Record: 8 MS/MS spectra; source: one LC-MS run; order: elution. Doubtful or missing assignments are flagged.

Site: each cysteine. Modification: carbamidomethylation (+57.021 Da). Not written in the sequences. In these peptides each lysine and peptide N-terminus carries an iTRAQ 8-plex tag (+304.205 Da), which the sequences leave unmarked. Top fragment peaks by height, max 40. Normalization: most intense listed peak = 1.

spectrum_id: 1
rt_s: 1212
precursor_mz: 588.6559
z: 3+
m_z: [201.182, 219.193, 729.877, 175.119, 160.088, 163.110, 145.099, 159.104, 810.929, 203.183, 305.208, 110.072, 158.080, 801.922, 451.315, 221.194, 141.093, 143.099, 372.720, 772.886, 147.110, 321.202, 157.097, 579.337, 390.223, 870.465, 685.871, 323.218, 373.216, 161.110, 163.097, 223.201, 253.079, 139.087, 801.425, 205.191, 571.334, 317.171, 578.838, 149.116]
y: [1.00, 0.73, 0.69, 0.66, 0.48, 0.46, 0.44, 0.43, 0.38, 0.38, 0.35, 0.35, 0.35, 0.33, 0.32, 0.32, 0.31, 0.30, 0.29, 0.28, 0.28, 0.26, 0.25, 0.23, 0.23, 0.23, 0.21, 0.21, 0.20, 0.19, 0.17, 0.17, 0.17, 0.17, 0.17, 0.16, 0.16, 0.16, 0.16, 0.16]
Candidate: SKSEESNFAR isolated at M+1
Certainty: 0.45
Runners-up: CASVPQERSRLR isolated at M+1 [0.10]
Different peptides fit this precursor.
Annotation, assuming the first:
175.119  y1
685.871  b7^2

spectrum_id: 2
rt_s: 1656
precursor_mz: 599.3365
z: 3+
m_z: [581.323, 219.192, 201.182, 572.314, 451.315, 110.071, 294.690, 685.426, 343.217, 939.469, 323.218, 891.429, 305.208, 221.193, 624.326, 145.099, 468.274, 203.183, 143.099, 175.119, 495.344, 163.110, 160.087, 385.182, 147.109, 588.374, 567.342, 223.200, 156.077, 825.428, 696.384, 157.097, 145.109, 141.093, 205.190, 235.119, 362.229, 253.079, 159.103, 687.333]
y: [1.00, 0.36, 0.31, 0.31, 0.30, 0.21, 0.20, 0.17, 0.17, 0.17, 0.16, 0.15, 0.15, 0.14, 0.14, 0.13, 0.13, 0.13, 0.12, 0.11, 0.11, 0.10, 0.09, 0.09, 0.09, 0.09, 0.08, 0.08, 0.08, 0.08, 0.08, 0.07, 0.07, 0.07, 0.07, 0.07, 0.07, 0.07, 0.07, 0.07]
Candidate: YVEENVAPHK isolated at M+2
Certainty: 0.98
Runners-up: -
PTMs: only the fixed ones | Share of listed intensity explained: 30% | Backbone bonds with an ion: 8 of 9 | Organism: Penaeus vannamei | Order not fixed by the main ion series: V6-A7
Annotation:
451.315  y1
110.071  Imm-H
294.690  y2^2
685.426  y3
343.217  y3^2
939.469  b5
305.208  cleaved tag
468.274  b1
588.374  y2
567.342  b2
825.428  b4
696.384  b3

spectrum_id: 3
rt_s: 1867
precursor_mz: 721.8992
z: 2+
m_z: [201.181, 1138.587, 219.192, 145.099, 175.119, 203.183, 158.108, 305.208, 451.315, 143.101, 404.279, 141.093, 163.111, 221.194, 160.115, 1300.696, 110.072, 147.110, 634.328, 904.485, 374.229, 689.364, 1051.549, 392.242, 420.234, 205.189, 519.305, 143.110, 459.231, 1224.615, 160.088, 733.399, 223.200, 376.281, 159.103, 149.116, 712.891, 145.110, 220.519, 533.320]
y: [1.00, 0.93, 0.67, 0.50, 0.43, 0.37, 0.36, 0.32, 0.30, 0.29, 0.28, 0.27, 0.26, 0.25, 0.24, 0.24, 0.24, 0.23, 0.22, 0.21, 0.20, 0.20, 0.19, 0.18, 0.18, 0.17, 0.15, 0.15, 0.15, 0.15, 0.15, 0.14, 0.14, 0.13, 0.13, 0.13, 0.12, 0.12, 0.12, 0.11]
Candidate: SFGSSGTIQVR
Certainty: 0.70
Runners-up: -
Annotation:
175.119  y1
904.485  y9
1051.549  y10
392.242  b1
712.891  parent-H2O^2

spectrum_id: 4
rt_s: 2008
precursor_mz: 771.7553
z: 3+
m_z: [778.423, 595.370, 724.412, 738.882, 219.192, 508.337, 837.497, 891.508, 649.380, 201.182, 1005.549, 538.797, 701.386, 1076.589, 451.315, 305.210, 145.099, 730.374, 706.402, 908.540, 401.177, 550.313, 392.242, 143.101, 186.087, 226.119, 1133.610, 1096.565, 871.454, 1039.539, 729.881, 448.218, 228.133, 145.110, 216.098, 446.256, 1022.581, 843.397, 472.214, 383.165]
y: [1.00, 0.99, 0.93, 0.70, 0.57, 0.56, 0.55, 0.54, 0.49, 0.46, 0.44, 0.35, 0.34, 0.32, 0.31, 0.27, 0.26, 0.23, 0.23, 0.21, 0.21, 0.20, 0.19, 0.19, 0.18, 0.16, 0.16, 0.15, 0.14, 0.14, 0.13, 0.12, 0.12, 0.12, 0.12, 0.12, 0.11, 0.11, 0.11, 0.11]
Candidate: STGVEINAGGTNALESGK
Certainty: 0.99
Runners-up: -
PTMs: only the fixed ones | Share of listed intensity explained: 63% | Backbone bonds with an ion: 15 of 17 | Order not fixed by the main ion series: T2-G3, G10-T11
Annotation:
778.423  b5
595.370  y3
724.412  y4
508.337  y2
837.497  y5
891.508  b6
649.380  b4
1005.549  b7
1076.589  b8
451.315  y1
305.210  cleaved tag
706.402  y4-H2O
908.540  y6
550.313  b3
392.242  b1
186.087  int. NA
1133.610  b9
228.133  int. IN
216.098  int. TN
446.256  y6-NH3^2
1022.581  y7

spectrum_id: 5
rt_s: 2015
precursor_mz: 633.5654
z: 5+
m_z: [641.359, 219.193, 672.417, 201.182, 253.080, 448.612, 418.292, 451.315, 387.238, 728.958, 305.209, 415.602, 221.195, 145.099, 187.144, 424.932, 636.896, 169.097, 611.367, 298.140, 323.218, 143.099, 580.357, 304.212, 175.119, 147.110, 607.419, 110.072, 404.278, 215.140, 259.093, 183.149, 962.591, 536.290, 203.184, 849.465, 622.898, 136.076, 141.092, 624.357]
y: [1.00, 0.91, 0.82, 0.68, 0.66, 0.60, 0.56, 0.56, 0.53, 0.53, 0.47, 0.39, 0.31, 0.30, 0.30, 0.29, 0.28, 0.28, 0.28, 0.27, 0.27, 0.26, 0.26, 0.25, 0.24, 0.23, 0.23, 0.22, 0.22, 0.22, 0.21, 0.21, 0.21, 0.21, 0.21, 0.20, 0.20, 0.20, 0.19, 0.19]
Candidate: VKHEGIALPAEQPLYADDKR isolated at M+1
Certainty: 0.85
Runners-up: -
PTMs: only the fixed ones | Share of listed intensity explained: 44% | Backbone bonds with an ion: 9 of 19 | Organism: Penaeus vannamei | Order not fixed by the main ion series: K2-G5, P9-Q12, P13-L14, Y15-D18
Annotation:
641.359  y8^2
672.417  b7^2
448.612  b7^3
387.238  b5^3
728.958  b8^2
424.932  b6^3
636.896  b6^2
169.097  int. PA
298.140  int. PAE
580.357  b5^2
304.212  y2^2
175.119  y1
607.419  y2
110.072  Imm-H
404.278  b1
536.290  y6^2
136.076  Imm-Y

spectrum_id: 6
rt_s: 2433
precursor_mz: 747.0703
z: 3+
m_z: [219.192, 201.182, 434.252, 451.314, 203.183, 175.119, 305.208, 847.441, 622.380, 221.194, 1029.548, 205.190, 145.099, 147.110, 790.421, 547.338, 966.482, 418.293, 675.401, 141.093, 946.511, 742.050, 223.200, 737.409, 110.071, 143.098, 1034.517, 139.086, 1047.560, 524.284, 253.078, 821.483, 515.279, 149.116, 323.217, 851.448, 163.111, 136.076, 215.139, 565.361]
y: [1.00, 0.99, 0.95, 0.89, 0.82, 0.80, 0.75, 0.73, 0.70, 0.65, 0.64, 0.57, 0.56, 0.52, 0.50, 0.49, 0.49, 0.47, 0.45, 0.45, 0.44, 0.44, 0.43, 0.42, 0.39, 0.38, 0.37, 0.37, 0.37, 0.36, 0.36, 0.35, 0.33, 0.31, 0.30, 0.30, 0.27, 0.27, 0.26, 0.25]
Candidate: EIQDGVTLLDNN[+0.9840]GNK
Certainty: 0.98
Runners-up: -
PTMs: deamidation on N12 | Share of listed intensity explained: 37% | Backbone bonds with an ion: 13 of 14 | Organism: Penaeus vannamei | Order not fixed by the main ion series: none
Annotation:
434.252  b1
451.314  y1
847.441  b5
622.380  y3
1029.548  b7-H2O
790.421  b4
547.338  b2
966.482  y6
675.401  b3
946.511  b6
737.409  y4
1047.560  b7
851.448  y5
565.361  y2

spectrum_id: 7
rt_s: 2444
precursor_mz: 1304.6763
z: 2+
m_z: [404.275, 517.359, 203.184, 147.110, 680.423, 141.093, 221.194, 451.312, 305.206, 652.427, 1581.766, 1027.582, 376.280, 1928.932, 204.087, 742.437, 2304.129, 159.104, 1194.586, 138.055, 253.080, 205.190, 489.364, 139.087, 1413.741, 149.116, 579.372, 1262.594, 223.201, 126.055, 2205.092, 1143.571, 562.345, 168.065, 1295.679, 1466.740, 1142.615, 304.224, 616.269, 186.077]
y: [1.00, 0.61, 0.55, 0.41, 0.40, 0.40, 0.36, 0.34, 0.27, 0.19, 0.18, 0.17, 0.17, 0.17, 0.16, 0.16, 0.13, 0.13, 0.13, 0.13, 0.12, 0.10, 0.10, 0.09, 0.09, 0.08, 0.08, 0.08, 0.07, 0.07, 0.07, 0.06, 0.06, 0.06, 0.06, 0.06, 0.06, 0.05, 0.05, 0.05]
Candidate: VLYPSSEDRDDWVYQK
Certainty: 0.99
Runners-up: -
PTMs: only the fixed ones | Share of listed intensity explained: 53% | Backbone bonds with an ion: 9 of 15 | Organism: Penaeus vannamei | Order not fixed by the main ion series: P4-D8, R9-D10, W12-V13
Annotation:
404.275  b1
517.359  b2
680.423  b3
451.312  y1
652.427  a3
1581.766  b11
1027.582  y5
376.280  a1
1928.932  y13
742.437  y3
489.364  a2
1413.741  y8
579.372  y2
2205.092  y15
562.345  y2-NH3
1295.679  parent-H2O^2
1466.740  b10
1142.615  y6

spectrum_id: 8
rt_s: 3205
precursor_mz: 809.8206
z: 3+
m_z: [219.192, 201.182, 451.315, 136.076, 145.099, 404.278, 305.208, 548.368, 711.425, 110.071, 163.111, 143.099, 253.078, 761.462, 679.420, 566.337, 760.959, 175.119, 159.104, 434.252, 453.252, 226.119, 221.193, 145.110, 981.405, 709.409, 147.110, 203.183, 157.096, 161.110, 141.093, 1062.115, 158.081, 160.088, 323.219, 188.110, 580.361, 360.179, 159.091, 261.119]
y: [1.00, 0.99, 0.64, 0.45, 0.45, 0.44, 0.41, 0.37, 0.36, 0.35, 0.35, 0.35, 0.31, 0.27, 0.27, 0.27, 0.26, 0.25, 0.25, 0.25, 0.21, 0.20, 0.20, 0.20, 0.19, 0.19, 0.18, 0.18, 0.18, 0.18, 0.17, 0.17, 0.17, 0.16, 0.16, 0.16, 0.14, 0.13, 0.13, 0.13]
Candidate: VVEKVEEVVVEQ[+0.9840]K
Certainty: 0.99
Runners-up: -
PTMs: deamidation on Q12 | Share of listed intensity explained: 20% | Backbone bonds with an ion: 6 of 12 | Organism: Penaeus vannamei | Order not fixed by the main ion series: V2-E7
Annotation:
451.315  y1
404.278  b1
711.425  b7^2
761.462  b8^2+i
760.959  b8^2
709.409  y3
580.361  y2

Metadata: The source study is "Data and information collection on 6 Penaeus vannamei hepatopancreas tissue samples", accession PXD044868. The sample was prepared from Penaeus vannamei. Conditions of this sample: material: hepatopancreas; treatment: white spot syndrome virus infection; time: 12 h post infection. Enzymatic digestion was performed using trypsin. MS used: Q Exactive HF.